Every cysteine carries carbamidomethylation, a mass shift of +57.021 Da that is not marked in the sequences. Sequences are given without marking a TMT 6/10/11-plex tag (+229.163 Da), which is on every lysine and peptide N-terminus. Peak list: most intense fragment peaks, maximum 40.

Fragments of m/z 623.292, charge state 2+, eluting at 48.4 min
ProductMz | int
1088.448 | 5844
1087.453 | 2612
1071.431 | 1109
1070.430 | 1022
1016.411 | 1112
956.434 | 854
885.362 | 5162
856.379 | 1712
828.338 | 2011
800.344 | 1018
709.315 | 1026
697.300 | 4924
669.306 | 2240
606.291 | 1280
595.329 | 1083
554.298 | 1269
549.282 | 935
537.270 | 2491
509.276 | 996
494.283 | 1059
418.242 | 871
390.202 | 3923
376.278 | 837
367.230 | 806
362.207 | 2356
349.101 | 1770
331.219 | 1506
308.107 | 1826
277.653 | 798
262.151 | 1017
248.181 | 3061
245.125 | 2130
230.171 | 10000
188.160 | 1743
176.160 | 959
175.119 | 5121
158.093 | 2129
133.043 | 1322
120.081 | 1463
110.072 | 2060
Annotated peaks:
mz,ion
120.081,imm F
133.043,imm C(cam)
158.093,y1-NH3+
175.119,y1+
230.171,cleaved tag
245.125,y2-NH3+
262.151,y2+
308.107,FC internal
349.101,CMG internal
362.207,a1+
390.202,b1+
418.242,y4+
509.276,a2+
537.270,b2+
549.282,y5+
669.306,a3+
697.300,b3+
709.315,y6+
800.344,a4+
828.338,b4+
856.379,y7+
885.362,b5+
Sequence: CFCMGVSR
Match confidence: 99%
Chemical formula: C48[13C]4H85N14[15N]O14S3
Theoretical neutral mass: 1244.5667 Da
Share of listed intensity explained: 66%
Source protein: Basement membrane-specific heparan sulfate proteoglycan core protein (HSPG2, P98160)
Protein positions: 924-931
Protein's organism: Homo sapiens
Stretches of unproven order: none

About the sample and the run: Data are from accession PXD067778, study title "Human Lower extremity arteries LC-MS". Sample origin: Homo sapiens. The study screens proteins in lower extremity arteries from patients with type 2 diabetes and from non-diabetic controls to find therapeutic targets for diabetic vascular complications. Three diabetic and three control artery samples, obtained at amputation, were labelled with a 6-plex TMT and measured together in repeated injections. The sample: material: lower extremity artery. The digest was prepared with trypsin. Spectra were acquired by HCD fragmentation; the instrument was TripleTOF 5600.